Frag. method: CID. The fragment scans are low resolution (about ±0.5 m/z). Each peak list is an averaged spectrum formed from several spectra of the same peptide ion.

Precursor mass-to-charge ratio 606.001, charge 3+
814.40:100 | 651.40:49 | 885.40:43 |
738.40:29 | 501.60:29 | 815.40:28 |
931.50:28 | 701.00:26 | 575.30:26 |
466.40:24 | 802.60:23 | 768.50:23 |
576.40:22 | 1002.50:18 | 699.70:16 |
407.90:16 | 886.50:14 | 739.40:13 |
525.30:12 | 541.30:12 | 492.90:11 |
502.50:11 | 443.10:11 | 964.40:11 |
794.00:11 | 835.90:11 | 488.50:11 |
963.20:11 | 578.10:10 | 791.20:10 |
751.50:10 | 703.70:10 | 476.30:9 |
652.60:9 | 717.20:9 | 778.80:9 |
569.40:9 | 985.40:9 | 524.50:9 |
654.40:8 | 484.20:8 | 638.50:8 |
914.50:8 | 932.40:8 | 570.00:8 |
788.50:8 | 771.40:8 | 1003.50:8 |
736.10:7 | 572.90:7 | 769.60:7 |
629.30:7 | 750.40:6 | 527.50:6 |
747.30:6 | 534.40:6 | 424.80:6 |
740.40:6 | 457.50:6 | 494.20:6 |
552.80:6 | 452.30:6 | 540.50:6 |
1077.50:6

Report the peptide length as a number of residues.
15 residues in total.

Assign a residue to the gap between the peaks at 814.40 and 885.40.
The step is 71.00; alanine (A) has residue mass 71.04 and matches it.

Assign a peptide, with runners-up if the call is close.
#1 VINTLLNYAYYDIIK | 99%

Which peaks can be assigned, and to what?
| m/z | ion |
|---|---|
| 407.90 | y6^2 |
| 466.40 | b8^2 |
| 492.90 | b9-18^2 |
| 541.30 | b5 |
| 572.90 | y9-18^2 |
| 629.30 | y10-18^2 |
| 638.50 | y10^2 |
| 651.40 | y5 |
| 652.60 | y5 13C |
| 654.40 | b6 |
| 750.40 | b7-18 |
| 768.50 | b7 |
| 769.60 | b7 13C |
| 778.80 | b13^2 |
| 802.60 | y13^2 |
| 814.40 | y6 |
| 815.40 | y6 13C |
| 835.90 | b14^2 |
| 885.40 | y7 |
| 886.50 | y7 13C |
| 931.50 | b8 |
| 932.40 | b8 13C |
| 1002.50 | b9 |
| 1003.50 | b9 13C |

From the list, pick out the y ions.
y5, y6, y7, y10 and y13.

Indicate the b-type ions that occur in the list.
b5, b6, b7, b8, b9, b13 and b14.